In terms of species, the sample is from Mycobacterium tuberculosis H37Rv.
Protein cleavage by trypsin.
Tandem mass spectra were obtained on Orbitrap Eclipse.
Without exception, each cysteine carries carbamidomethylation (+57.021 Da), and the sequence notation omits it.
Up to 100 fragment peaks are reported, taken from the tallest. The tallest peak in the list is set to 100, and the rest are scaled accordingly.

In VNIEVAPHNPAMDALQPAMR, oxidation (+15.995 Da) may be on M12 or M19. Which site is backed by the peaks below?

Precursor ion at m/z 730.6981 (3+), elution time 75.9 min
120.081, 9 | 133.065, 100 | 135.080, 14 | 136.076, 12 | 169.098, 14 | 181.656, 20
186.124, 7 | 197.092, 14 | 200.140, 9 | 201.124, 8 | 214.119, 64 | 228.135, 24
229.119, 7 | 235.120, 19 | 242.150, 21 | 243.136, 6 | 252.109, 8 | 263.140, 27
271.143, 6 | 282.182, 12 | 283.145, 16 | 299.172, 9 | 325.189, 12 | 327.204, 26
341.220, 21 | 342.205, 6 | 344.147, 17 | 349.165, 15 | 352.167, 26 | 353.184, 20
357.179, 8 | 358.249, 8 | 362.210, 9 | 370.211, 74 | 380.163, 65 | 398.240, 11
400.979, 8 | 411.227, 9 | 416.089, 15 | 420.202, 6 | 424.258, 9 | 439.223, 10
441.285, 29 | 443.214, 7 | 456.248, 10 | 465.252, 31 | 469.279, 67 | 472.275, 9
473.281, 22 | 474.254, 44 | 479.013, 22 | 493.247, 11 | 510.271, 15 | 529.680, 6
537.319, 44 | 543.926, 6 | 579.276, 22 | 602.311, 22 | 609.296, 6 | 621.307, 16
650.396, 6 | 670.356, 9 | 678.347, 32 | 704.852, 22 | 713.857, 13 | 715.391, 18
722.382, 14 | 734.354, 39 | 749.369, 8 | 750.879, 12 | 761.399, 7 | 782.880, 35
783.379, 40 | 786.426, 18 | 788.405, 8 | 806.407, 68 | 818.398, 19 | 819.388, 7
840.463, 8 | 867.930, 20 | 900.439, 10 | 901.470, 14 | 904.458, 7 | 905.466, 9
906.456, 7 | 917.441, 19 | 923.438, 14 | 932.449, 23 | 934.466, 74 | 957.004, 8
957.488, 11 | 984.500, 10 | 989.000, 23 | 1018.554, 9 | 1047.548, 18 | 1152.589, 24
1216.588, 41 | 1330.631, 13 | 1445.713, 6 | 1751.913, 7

Looking at y4 at 474.254, y5 at 602.311 and y6 at 715.391, the match is with M12, not with M19. The site is M12, and the peptide is written VNIEVAPHNPAM[Oxidation]DALQPAMR.

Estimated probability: 99%
Fragment matches:
y4: 474.254
y5: 602.311
y6: 715.391
y7: 786.426
y8: 901.470
y11: 1216.588
y12: 1330.631
y13(2+): 734.354
y14(2+): 782.880
y15(2+): 818.398
y16(2+): 867.930
y17(2+): 932.449
y18(2+): 989.000
b2: 214.119
b3: 327.204
b4: 456.248
y4-17(2+): 229.119
y9-64: 984.500
y11-64: 1152.589
y14-64(2+): 750.879
y17-18(2+): 923.438
b2-17: 197.092
b4-17: 439.223
b9-17: 957.488
b18-17(2+): 934.466
a2: 186.124
int. IEV: 342.205
int. PHN: 349.165
int. NIE: 357.179
int. APHN: 420.202
y14(2+)+i: 783.379